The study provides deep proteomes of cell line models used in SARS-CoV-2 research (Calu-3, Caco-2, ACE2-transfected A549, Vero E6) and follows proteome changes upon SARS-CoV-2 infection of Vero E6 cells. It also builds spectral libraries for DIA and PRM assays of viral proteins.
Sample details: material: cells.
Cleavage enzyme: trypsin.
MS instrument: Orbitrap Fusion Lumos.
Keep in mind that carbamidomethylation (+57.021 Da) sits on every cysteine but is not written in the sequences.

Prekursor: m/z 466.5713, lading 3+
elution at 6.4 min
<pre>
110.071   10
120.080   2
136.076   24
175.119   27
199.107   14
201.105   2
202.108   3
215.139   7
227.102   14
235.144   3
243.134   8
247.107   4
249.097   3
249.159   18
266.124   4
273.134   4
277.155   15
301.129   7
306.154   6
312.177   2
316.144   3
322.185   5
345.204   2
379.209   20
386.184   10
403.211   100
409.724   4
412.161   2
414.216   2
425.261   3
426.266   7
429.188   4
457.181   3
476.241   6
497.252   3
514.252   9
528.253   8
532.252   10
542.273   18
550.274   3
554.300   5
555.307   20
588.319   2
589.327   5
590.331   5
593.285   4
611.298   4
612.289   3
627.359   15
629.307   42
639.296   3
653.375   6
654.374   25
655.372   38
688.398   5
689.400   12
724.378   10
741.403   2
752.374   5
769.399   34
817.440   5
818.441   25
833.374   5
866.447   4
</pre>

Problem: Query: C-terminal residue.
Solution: R = arginine.

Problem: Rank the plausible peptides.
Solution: LQHYINPEPMR
Match probability: 99%
Alternative assignments: nothing close

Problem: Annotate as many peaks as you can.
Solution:
| m/z | ion |
|---|---|
| 175.119 | y1 |
| 306.154 | y2 |
| 403.211 | y3 |
| 202.108 | y3(2+) |
| 532.252 | y4 |
| 629.307 | y5 |
| 379.209 | b3 |
| 542.273 | b4 |
| 769.399 | b6 |
| 866.447 | b7 |
| 612.289 | b10(2+) |
| 386.184 | y3-17 |
| 514.252 | y4-18 |
| 611.298 | y5-18 |
| 752.374 | b6-17 |
| 741.403 | a6 |
| 199.107 | internal PE-28 |
| 227.102 | internal PE |
| 249.159 | internal YI-28 |
| 266.124 | internal QH |
| 273.134 | internal HY-28 |
| 277.155 | internal YI |
| 301.129 | internal HY |
| 414.216 | internal HYI |
| 429.188 | internal QHY |
| 528.253 | internal HYIN |
| 110.071 | imm. H |
| 136.076 | imm. Y |